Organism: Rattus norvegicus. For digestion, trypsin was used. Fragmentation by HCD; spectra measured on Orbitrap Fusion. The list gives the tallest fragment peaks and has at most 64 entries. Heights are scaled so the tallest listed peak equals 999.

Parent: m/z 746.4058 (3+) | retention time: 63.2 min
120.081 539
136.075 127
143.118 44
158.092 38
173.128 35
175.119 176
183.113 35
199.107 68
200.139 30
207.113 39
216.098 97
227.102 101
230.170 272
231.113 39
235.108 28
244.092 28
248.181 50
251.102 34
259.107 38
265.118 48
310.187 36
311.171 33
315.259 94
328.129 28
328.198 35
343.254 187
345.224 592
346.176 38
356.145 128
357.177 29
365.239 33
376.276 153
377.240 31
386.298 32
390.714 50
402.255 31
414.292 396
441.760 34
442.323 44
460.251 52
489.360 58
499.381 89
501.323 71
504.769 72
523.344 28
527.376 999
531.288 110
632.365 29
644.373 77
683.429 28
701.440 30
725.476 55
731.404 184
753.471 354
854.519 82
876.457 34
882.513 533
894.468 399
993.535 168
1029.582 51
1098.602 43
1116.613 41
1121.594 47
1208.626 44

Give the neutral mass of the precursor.
First m/z − 1.00728, then × 3: 2236.196 Da.

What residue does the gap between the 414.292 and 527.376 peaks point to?
The gap comes to 113.084. The residue that fits is leucine or isoleucine (L/I), residue mass 113.084.

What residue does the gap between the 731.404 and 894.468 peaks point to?
The separation is 163.064, consistent with tyrosine (Y) at residue mass 163.063.

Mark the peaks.
175.119 is y1 +R | 345.224 is y3 +GI | 460.251 is y4 +D | 531.288 is y5 +A | 644.373 is y6 +L | 731.404 is y7 +S | 894.468 is y8 +Y | 993.535 is y9 +V | 1121.594 is y10 +Q | 1208.626 is y11 +S | 343.254 is b1 +(+229.16)-I | 414.292 is b2 +A | 527.376 is b3 +L | 753.471 is b5 +PE | 882.513 is b6 +E | 1029.582 is b7 +F | 1116.613 is b8 +S | 158.092 is y1-NH3 | 328.198 is y3-NH3 | 876.457 is y8-H2O | 1098.602 is b8-H2O | 315.259 is a1 | 386.298 is a2 | 499.381 is a3 | 725.476 is a5 | 854.519 is a6 | 199.107 is int(PE-CO) | 207.113 is int(FS-CO) | 216.098 is int(SQ) | 227.102 is int(PE) | 235.108 is int(FS) | 244.092 is int(ADG) | 251.102 is int(YS) | 356.145 is int(PEE) | 357.177 is int(LADG) | 120.081 is Imm-F | 136.075 is Imm-Y | 230.170 is intact tag

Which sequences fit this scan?
(+229.16)-IALPEEFSQVYSLADGIR
Probability: 0.99
Alternative assignments: -

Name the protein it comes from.
Zinc finger ZZ-type and EF-hand domain containing 1 (Zzef1, D3ZG78), residues 1365 to 1382; number of other genes with the same peptide: 1.

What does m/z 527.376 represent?
The signal at m/z 527.376 is annotated b3: the first 3 residues (IAL), charge 1+.